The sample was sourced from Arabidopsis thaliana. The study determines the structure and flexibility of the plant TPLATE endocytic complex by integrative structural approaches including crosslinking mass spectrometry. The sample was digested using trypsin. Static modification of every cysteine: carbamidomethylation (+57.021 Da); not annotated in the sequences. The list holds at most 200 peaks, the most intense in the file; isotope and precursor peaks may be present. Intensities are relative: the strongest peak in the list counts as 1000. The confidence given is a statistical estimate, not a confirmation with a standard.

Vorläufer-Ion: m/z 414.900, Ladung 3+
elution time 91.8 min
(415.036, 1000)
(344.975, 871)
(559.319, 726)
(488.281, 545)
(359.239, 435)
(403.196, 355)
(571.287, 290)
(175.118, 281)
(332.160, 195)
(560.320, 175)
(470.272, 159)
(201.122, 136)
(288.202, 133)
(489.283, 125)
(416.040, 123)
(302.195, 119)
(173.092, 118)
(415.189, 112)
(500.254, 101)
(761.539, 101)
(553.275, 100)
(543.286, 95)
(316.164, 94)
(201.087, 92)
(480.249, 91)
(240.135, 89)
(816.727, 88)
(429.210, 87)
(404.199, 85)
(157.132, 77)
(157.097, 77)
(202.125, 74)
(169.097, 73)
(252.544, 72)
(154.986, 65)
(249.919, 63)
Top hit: SPFAPALAEALR (very high, 99%)
PTMs: none
Elemental formula: C57H91N15O16
Calculated mass: 1241.6768 Da
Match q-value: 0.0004
Source protein: SUPPRESSOR-OF-WHITE-APRICOT/SURP RNA-binding domain containing protein 1 (SWAP1, O49570)
Protein positions: 300-311
Peak identities: 157.097: a2, 169.097: internal AP, 173.092: internal AE-28, 175.118: y1, 201.087: internal AE, 240.135: internal APA, 288.202: y2, 316.164: internal PFA, 332.160: b3, 359.239: y3, 403.196: b4, 404.199: b4 isotope, 470.272: y4-18, 488.281: y4, 489.283: y4 isotope, 500.254: b5, 553.275: b6-18, 559.319: y5, 560.320: y5 isotope, 571.287: b6